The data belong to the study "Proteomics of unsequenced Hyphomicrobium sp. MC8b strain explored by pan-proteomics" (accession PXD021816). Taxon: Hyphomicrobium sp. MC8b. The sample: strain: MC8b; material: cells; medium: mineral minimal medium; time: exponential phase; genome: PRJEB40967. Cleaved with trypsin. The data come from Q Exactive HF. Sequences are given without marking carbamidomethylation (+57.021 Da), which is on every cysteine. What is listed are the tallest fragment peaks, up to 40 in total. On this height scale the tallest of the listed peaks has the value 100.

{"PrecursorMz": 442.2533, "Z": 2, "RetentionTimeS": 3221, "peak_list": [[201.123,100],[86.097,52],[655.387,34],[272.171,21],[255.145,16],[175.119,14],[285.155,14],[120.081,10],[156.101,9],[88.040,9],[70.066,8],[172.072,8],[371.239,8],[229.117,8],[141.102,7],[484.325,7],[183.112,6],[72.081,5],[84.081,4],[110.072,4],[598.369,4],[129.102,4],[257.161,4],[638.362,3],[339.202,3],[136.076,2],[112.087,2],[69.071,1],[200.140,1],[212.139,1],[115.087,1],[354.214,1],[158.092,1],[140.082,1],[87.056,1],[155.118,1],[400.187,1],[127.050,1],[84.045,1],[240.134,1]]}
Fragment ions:
mz,ion
70.066,Imm-P
72.081,Imm-V
86.097,Imm-L/I
87.056,Imm-N
88.040,a1
112.087,Imm-R-17
158.092,y1-17
172.072,internal-GN
175.119,y1
201.123,a2
229.117,b2
255.145,y2-17
272.171,y2
285.155,internal-IGN
354.214,y3-17
371.239,y3
400.187,b4
484.325,y4
598.369,y5
638.362,y6-17
655.387,y6
Interpretation: DIGNLVPR
Confidence: very high
Molecular formula: C38H66N12O12
Matched intensity: 83%
Order taken from the database: D1-I2